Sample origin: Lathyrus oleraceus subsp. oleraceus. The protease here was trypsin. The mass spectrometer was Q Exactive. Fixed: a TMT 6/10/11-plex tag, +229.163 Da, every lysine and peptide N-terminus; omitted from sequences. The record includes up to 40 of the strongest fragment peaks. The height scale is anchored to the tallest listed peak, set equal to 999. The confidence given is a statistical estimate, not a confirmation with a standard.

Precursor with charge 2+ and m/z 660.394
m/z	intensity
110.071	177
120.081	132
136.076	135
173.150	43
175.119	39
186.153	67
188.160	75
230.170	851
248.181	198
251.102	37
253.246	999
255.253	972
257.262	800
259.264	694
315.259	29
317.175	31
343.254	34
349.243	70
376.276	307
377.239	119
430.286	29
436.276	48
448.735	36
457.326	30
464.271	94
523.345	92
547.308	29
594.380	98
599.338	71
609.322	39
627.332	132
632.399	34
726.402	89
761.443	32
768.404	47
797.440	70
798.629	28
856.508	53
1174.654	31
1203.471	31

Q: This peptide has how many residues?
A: Residues: 7.

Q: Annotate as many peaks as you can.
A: 376.276 y1 +K, 523.345 y2 +F, 594.380 y3 +A, 856.508 y5 +YV, 377.239 b1 +F, 464.271 b2 +S, 627.332 b3 +Y, 726.402 b4 +V, 797.440 b5 +A, 609.322 b3-18, 349.243 a1, 436.276 a2, 599.338 a3, 120.081 Imm-F, 136.076 Imm-Y, 230.170 cleaved tag

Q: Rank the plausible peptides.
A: FSYVAFK
Reliability: 99%

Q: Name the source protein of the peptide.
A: Legumin A2 (LEGA2, P15838, Pisum sativum), residues 454 to 460 (other genes whose proteins hold it: 5).